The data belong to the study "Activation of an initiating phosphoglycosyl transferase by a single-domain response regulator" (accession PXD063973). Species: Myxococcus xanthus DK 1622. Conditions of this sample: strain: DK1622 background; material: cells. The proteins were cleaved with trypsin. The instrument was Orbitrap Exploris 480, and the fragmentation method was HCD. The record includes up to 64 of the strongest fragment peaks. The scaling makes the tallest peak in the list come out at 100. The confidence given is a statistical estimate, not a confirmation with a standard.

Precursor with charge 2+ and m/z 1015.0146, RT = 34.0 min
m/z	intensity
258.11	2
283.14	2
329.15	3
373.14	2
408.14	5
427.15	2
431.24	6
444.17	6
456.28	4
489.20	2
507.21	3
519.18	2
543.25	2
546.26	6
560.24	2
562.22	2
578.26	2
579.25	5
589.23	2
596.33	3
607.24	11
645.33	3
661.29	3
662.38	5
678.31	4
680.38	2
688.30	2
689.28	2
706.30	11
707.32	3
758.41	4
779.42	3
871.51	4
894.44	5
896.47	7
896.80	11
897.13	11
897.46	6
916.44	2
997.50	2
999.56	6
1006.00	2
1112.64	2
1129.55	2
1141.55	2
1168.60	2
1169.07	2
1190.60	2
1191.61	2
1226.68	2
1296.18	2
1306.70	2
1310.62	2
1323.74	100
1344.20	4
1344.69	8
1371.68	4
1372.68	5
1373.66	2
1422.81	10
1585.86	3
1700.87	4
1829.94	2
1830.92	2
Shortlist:
  AQEDYVPNLQLLVDQGAR: 90%
Formula: C88H141N25O30
Monoisotopic mass: 2028.0276 Da
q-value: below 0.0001
Taxon: Myxococcus xanthus
Neutral mass: 2028.015 Da
Residues whose order the peaks leave open: A1-Q2, Q15-R18
Annotated peaks: 431.24 y4, 546.26 y5 +D, 645.33 y6 +V, 758.41 y7 +L, 871.51 y8 +L, 999.56 y9 +Q, 1112.64 y10 +L, 1226.68 y11 +N, 1323.74 y12 +P, 662.38 y12++, 1422.81 y13 +V, 1585.86 y14 +Y, 1700.87 y15 +D, 1829.94 y16 +E, 329.15 b3 +AQE, 444.17 b4 +D, 607.24 b5 +Y, 706.30 b6 +V, 1306.70 y12-NH3, 427.15 b4-NH3, 589.23 b5-H2O, 688.30 b6-H2O, 689.28 b6-NH3, 579.25 a5, 678.31 a6, 1006.00 precursor-H2O++, 373.14 int(QED), 408.14 int(EDY)